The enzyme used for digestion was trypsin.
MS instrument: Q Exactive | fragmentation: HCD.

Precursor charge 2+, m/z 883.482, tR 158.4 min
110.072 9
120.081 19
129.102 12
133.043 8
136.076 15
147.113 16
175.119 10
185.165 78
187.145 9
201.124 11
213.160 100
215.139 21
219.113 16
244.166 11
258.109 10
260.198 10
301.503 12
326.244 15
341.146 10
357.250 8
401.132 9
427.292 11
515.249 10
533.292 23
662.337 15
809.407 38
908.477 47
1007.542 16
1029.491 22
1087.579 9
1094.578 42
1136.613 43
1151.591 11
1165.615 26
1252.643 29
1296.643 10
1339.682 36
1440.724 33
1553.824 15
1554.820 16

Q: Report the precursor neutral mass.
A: It comes to 1764.949 Da, via (m/z − 1.00728) × 2.

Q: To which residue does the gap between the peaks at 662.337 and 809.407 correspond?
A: gap=147.070; residue=phenylalanine (F); residue mass=147.068

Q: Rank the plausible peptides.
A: LVLTSSASVVFEGTDIK
Est. probability: 0.99

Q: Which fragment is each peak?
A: b2 (213.160), a2 (185.165), y8 (908.477), y10 (1094.578), y7 (809.407), y13 (1339.682), y14 (1440.724), y12 (1252.643), y11 (1165.615), y5 (533.292), internal LT (215.139), imm. F (120.081), y15 iso1 (1554.820), y9 (1007.542), y1 (147.113), y6 (662.337), y15 (1553.824), b3 (326.244), y1-H2O (129.102), b4 (427.292), y2 (260.198), internal LT-CO (187.145)

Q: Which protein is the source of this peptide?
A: Sterol-4-alpha-carboxylate 3-dehydrogenase, decarboxylating (NSDHL, A0A8V0YP23, Gallus gallus), residues 112 to 128.

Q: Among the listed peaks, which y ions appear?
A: y1, y2, y5, y6, y7, y8, y9, y10, y11, y12, y13, y14 and y15.